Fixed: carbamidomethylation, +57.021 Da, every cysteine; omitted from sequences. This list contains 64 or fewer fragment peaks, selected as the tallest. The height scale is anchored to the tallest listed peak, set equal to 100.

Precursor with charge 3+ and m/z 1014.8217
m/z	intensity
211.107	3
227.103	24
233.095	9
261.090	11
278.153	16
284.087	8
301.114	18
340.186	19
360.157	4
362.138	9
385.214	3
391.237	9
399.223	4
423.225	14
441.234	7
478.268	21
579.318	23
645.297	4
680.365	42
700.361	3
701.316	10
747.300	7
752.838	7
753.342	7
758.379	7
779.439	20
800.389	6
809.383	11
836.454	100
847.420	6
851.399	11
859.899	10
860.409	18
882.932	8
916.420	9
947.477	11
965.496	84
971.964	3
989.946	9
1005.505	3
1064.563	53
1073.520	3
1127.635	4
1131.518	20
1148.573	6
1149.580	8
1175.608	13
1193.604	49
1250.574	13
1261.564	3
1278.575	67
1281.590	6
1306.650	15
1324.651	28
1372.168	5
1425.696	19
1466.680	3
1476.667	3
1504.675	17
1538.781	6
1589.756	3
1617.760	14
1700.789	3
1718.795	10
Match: GNEMSEVLRDFPELTMEVEGVTTSIMK
Probability correct: 99%
Molecular formula: C129H212N32O46S3; Monoisotopic mass: 3041.4396 Da; Precursor mass error: +1.2 ppm; Bond coverage: 17 of 26; From protein: V-type proton ATPase catalytic subunit A (vha-13, Q9XW92); Location: 270-296; Organism: Caenorhabditis elegans; Precursor neutral mass: 3041.443 Da; Stretches of unproven order: G1-E3, M4-V7, L8-D10, P12-E13, M26-K27
Peaks accounted for: int. PE = 227.103, int. TM = 233.095, int. EM = 261.090, y2 = 278.153, b3-NH3 = 284.087, b3 = 301.114, int. PEL = 340.186, int. DFP = 360.157, int. TME = 362.138, y3 = 391.237, int. PELT = 441.234, y4 = 478.268, y5 = 579.318, y6 = 680.365, int. PELTME = 701.316, b7 = 747.300, b13²⁺ = 752.838, b13²⁺ iso1 = 753.342, y7 = 779.439, b14²⁺ = 809.383, y8 = 836.454, b15-NH3²⁺ = 851.399, b15²⁺ = 859.899, y16²⁺ = 882.932, b16-H2O²⁺ = 916.420, y9-H2O = 947.477, y9 = 965.496, b17²⁺ = 989.946, y10 = 1064.563, b10 = 1131.518, y20²⁺ = 1148.573, y11-H2O = 1175.608, y11 = 1193.604, a11 = 1250.574, b11-NH3 = 1261.564, b11 = 1278.575, y12-H2O = 1306.650, y12 = 1324.651, y13 = 1425.696, b13 = 1504.675, y14 = 1538.781, a14 = 1589.756, b14 = 1617.760, b15-H2O = 1700.789, b15 = 1718.795

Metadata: The sample material stems from Caenorhabditis elegans. Sample conditions: material: whole worms; extract: tryptic digest of worm lysate. The protease here was trypsin. Tandem mass spectra were obtained on Q Exactive.